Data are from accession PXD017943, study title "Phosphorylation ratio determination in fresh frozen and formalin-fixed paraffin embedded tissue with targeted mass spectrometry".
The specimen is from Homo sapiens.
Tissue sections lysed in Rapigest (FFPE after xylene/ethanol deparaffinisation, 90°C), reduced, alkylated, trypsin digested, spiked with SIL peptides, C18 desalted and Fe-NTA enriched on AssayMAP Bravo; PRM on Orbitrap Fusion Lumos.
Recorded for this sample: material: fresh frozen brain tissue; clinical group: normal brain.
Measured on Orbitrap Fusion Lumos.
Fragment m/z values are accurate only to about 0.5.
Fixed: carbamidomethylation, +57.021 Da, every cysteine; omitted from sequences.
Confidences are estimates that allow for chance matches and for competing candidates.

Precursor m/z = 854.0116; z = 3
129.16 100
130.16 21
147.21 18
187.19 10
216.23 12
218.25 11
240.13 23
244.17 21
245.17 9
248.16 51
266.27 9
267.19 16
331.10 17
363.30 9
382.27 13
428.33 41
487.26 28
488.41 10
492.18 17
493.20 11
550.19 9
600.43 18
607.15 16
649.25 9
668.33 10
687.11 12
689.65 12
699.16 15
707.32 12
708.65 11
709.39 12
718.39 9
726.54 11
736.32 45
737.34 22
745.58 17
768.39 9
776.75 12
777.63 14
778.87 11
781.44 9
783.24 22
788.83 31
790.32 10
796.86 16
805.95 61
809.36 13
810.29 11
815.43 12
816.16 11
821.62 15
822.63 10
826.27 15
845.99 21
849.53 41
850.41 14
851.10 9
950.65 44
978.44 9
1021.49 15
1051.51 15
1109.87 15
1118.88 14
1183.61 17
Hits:
- KSDGVKESS(ph)ES(ph)TNTTIEDEDTK 25%
- KSDGVKES(ph)SES(ph)TNTTIEDEDTK 20%
- KSDGVKESS(ph)EST(ph)NTTIEDEDTK 15%
- KSDGVKES(ph)SEST(ph)NTTIEDEDTK 15%
- none of these 25%
Observed mass: 2559.013 Da
Peak identities under the best match: 129.16 is y1-H2O | 147.21 is y1 | 216.23 is b2 | 244.17 is b5 2+ | 248.16 is y2 | 331.10 is b3 | 363.30 is y3 | 487.26 is b5 | 488.41 is b5 iso1 | 492.18 is y4 | 607.15 is y5 | 649.25 is b12-H3PO4 2+ | 668.33 is y12-H3PO4 2+ | 718.39 is y6-H2O | 736.32 is y6 | 737.34 is y6 iso1 | 796.86 is b14-H2O 2+ | 805.95 is b14 2+ | 821.62 is p-H3PO4 3+ | 849.53 is y7 | 850.41 is y7 iso1 | 950.65 is y8 | 1051.51 is y9